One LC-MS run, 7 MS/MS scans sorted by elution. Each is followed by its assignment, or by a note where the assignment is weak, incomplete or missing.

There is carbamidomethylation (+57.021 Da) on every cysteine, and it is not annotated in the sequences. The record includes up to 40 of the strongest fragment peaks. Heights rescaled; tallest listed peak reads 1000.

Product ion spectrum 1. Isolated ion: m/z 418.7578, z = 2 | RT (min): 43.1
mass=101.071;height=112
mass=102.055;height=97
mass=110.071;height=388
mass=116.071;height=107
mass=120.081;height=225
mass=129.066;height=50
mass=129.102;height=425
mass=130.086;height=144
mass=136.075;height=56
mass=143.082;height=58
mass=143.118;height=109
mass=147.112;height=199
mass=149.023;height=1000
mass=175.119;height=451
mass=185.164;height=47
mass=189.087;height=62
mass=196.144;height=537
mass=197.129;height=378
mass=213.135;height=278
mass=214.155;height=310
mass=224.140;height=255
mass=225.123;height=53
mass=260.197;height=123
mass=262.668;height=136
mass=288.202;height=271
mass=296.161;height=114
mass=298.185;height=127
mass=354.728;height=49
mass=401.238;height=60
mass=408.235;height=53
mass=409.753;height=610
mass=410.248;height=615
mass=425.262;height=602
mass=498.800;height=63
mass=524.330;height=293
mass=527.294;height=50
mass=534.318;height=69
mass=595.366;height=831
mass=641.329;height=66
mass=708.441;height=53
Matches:
* QLAVHLR (prob. 99%)
PTMs: none
Precursor error: -2.1 ppm
Protein's organism: Mus musculus
Precursor neutral mass: 835.501 Da
Assignments: 175.119 (y1+); 288.202 (y2+); 425.262 (y3+); 524.330 (y4+); 262.668 (y4++); 595.366 (y5+); 298.185 (y5++); 354.728 (y6++); 408.235 (y3-NH3+); 224.140 (b2-H2O+); 225.123 (b2-NH3+); 296.161 (b3-NH3+); 101.071 (a1+); 214.155 (a2+); 409.753 (precursor-H2O++); 410.248 (precursor-NH3++); 110.071 (immonium H)

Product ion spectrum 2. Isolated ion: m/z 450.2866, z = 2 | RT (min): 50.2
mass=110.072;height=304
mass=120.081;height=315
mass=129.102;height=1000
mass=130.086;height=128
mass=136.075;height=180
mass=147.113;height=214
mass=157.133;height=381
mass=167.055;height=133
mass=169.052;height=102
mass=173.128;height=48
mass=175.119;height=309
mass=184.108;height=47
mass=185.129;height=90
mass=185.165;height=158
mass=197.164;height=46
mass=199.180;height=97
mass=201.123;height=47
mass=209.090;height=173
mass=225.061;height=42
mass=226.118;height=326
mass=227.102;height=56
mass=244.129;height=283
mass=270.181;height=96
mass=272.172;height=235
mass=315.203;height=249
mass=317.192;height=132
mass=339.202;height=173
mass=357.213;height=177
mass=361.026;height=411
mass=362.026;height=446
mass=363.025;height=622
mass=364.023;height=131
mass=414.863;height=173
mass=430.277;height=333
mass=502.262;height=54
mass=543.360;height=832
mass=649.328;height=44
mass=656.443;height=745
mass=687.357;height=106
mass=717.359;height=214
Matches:
* DKLLIAAR (prob. 99%)
PTMs: none
Precursor error: -1.5 ppm
Protein's organism: Mus musculus
Precursor neutral mass: 898.559 Da
Assignments: 175.119 (y1+); 317.192 (y3+); 430.277 (y4+); 543.360 (y5+); 656.443 (y6+); 244.129 (b2+); 357.213 (b3+); 226.118 (b2-H2O+); 227.102 (b2-NH3+); 339.202 (b3-H2O+)

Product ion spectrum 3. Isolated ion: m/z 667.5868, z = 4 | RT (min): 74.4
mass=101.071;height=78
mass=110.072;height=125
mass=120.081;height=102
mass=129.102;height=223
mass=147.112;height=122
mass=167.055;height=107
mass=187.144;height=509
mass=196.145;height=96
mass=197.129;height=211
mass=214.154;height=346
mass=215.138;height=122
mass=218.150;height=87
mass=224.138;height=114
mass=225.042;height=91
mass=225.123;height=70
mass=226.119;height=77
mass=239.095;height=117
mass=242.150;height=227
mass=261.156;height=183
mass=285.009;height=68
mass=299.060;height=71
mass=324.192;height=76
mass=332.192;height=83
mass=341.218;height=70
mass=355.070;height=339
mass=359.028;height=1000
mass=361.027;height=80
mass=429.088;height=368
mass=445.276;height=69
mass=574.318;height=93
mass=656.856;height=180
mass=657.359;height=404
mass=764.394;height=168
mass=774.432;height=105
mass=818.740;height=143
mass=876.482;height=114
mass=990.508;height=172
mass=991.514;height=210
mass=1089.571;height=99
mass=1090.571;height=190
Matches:
* TIM[Oxidation]SDKFVTTPSEHFVEGQTVVAK (prob. 60%)
Precursor neutral mass: 2666.318 Da
Assignments: 147.112 (y1+); 218.150 (y2+); 764.394 (y14++); 215.138 (b2+); 129.102 (y1-H2O+); 197.129 (b2-H2O+); 187.144 (a2+); 101.071 (immonium Q); 110.072 (immonium H); 120.081 (immonium F)

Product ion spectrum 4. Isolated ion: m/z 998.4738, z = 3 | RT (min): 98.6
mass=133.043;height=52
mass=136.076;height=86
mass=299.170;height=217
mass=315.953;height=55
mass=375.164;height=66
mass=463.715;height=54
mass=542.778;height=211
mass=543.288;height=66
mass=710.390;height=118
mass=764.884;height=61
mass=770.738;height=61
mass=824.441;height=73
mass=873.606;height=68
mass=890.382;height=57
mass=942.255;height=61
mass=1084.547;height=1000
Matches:
* QGLLYAYHDGACCSLSIPYNPQNPVR (prob. 60%)
Precursor neutral mass: 2992.400 Da
Assignments: 710.390 (y6+); 824.441 (y7+); 1084.547 (y9+); 542.778 (y9++); 299.170 (b3+); 375.164 (PYN internal); 133.043 (immonium C(cam)); 136.076 (immonium Y)

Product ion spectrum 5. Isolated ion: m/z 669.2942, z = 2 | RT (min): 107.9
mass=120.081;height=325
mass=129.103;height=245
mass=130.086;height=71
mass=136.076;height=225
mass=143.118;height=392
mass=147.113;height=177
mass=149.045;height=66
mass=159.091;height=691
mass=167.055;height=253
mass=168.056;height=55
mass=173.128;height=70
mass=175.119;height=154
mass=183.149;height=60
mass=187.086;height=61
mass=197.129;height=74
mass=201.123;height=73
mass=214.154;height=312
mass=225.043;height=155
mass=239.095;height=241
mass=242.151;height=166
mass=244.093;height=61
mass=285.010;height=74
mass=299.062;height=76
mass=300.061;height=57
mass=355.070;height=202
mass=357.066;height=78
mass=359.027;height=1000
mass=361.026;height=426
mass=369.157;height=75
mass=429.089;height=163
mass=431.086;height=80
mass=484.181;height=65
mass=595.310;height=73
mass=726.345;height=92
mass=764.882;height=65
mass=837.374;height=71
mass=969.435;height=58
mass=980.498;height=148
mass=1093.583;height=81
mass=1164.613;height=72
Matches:
* [Gln->pyro-Glu]-QAWDQMM[Oxidation]STLK (prob. 95%)
PTMs: cyclisation to pyroglutamate on the N-terminus and oxidation on M7
Precursor error: -4.0 ppm
Protein's organism: Mus musculus
Precursor neutral mass: 1336.574 Da
Assignments: 147.113 (y1+); 595.310 (y5+); 726.345 (y6+); 969.435 (y8+); 369.157 (b3+); 484.181 (b4+); 129.103 (y1-H2O+); 130.086 (y1-NH3+); 837.374 (y7-NH3+); 159.091 (immonium W)

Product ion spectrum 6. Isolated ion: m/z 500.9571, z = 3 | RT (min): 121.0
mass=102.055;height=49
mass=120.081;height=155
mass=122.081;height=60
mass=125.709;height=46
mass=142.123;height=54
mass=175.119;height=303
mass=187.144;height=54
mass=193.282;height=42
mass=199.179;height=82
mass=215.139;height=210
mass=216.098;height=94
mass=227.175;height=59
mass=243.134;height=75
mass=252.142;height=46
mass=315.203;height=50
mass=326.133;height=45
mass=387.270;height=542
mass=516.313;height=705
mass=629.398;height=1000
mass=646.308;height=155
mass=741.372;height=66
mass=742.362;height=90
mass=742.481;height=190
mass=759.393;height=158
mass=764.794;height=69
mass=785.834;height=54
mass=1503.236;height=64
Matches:
* LTTNTDLILEVLR (prob. 99%)
PTMs: none
Precursor error: -4.3 ppm
Protein's organism: Mus musculus
Precursor neutral mass: 1499.849 Da
Assignments: 175.119 (y1+); 387.270 (y3+); 516.313 (y4+); 629.398 (y5+); 315.203 (y5++); 742.481 (y6+); 215.139 (b2+); 646.308 (b6+); 759.393 (b7+); 741.372 (b7-H2O+); 742.362 (b7-NH3+); 187.144 (a2+); 199.179 (LI-CO internal); 216.098 (TN internal); 227.175 (LI internal); 243.134 (LE internal); 102.055 (immonium E)

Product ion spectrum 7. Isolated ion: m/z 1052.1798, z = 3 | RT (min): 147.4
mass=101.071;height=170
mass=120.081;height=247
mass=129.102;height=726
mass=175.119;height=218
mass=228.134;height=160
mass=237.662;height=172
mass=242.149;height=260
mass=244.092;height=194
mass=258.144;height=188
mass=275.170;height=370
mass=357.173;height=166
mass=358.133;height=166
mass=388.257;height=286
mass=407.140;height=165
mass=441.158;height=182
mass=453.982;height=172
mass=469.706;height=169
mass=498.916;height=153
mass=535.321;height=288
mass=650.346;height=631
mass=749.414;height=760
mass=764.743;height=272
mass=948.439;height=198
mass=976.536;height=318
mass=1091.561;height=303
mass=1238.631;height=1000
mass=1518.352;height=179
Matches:
* MKSETEQLQEELNENLFDNLVDFLQK (prob. 90%)
PTMs: none
Precursor error: -0.0 ppm
Protein's organism: Mus musculus
Precursor neutral mass: 3153.518 Da
Assignments: 275.170 (y2+); 388.257 (y3+); 535.321 (y4+); 650.346 (y5+); 749.414 (y6+); 976.536 (y8+); 1091.561 (y9+); 1238.631 (y10+); 129.102 (y1-H2O+); 258.144 (y2-NH3+); 228.134 (LN internal); 242.149 (QL internal); 244.092 (NE internal); 357.173 (ELN internal); 358.133 (NEN internal); 101.071 (immonium Q); 120.081 (immonium F)

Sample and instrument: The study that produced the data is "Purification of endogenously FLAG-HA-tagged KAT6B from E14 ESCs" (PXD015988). The sample was obtained from Mus musculus. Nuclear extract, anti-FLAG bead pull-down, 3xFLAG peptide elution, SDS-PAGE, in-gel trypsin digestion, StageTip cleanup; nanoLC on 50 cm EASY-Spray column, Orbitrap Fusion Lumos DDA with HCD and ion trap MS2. Sample conditions: strain: E14 embryonic stem cells; material: nuclear extract; genotype: endogenous N-terminal FLAG-HA-tagged Kat6b; treatment: FLAG affinity purification, bait KAT6B; extract: anti-FLAG pull-down eluate, in-gel trypsin digest. Cleaved with trypsin. Which instrument and fragmentation? Orbitrap Fusion Lumos and HCD.